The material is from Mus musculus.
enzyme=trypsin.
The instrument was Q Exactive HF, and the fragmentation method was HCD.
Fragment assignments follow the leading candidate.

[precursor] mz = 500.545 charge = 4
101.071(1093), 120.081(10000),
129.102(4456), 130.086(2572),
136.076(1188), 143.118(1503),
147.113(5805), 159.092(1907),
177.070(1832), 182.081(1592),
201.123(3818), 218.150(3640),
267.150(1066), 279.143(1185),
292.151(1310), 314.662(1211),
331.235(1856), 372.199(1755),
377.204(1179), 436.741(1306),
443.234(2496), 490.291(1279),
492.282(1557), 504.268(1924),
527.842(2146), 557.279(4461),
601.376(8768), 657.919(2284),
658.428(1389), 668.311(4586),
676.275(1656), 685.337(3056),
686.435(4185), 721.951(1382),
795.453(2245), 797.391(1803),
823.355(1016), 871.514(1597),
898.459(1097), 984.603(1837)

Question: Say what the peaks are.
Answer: [(101.071, "immonium Q"), (120.081, "immonium F"), (129.102, "y_1-H2O+"), (130.086, "y_1-NH3+"), (147.113, "y_1+"), (201.123, "y_2-NH3+"), (218.150, "y_2+"), (279.143, "b_5++"), (314.662, "b_6++"), (331.235, "y_3+"), (372.199, "b_3+"), (443.234, "b_4+"), (527.842, "y_9++"), (557.279, "b_5+"), (601.376, "y_10++"), (657.919, "y_11++"), (668.311, "b_7-NH3+"), (685.337, "b_7+"), (721.951, "y_13++")]

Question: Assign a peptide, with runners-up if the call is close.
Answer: {"SRQANAGLFNLRQIVLAK": "secure, 99%"}

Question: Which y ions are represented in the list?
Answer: y1, y2, y3, y9, y10, y11 and y13.

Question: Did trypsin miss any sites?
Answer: Cleavage was missed after R2 and R12, for a total of 2.

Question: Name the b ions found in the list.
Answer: b3, b4, b5, b6 and b7.